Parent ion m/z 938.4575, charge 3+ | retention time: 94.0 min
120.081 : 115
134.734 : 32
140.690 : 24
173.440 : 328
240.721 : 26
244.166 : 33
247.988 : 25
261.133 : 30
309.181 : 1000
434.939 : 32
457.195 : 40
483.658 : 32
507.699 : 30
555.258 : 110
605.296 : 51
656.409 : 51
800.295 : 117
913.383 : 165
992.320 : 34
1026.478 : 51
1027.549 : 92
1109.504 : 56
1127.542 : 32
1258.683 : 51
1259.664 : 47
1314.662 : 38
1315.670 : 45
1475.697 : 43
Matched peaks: y2 +PK = 244.166 | y6 = 656.409 | y10 = 1027.549 | y13 +GTE = 1314.662 | b7 = 800.295 | b8 +I = 913.383 | b8^2 = 457.195 | b9 +I = 1026.478 | b10-H2O = 1109.504 | b10-H2O^2 = 555.258 | y13 M+1 = 1315.670
Likeliest peptide: HSQC(cam)SEAIITVLC(cam)GTEGAQDGLNKPK
Conf.: 90%
Next best: nothing close
PTMs: carbamidomethylation on C4 and carbamidomethylation on C13
Calculated monoisotopic mass: 2812.3484 Da
Error: +0.8 ppm
Intensity explained: 29%
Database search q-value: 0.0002
Protein: CDK5 regulatory subunit-associated protein 2 (Cdk5rap2, Q8K389)
Residues: 1141-1166
Observed mass: 2812.351 Da
Residues the ladder does not order: H1-A7, T10-C13, G14-E16, G17-D20, G21-K24, P25-K26

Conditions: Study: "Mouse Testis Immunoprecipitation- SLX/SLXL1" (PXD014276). The material is from Mus musculus. Experimental condition: material: testis lysate; treatment: SLX/SLXL1 antibody immunoprecipitation. Proteins were subjected to digestion with trypsin. Fragment ions were generated by HCD.